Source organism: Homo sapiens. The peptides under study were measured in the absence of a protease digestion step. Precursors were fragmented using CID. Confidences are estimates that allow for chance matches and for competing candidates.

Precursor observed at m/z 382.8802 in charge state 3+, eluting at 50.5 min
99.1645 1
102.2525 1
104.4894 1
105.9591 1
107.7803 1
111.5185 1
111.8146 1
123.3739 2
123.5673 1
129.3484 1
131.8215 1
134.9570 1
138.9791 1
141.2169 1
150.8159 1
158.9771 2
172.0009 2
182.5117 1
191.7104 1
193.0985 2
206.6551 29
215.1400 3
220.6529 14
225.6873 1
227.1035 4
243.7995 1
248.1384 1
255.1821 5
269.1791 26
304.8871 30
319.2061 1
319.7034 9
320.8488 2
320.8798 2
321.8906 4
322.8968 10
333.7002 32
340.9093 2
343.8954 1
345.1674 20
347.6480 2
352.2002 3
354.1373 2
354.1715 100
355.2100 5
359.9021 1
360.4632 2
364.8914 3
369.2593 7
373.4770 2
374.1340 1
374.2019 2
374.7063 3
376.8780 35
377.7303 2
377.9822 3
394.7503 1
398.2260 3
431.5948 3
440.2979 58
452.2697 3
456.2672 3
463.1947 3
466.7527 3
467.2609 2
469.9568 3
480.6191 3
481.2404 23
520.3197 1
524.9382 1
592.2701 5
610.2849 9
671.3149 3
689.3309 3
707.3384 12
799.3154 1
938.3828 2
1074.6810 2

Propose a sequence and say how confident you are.
1. LRVAPEEHPV (very strong)

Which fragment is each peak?
y2 at 215.1400, b4^2 at 220.6529, internal PE at 227.1035, b5^2 at 269.1791, b6^2 at 333.7002, y6-H2O^2 at 345.1674, y3 at 352.2002, y6^2 at 354.1715, b3 at 369.2593, p-H2O^3 at 376.8780, b7^2 at 398.2260, b4 at 440.2979, b8^2 at 466.7527, y4 at 481.2404, b5-NH3 at 520.3197, y5-H2O at 592.2701, y5 at 610.2849, y6-H2O at 689.3309, y6 at 707.3384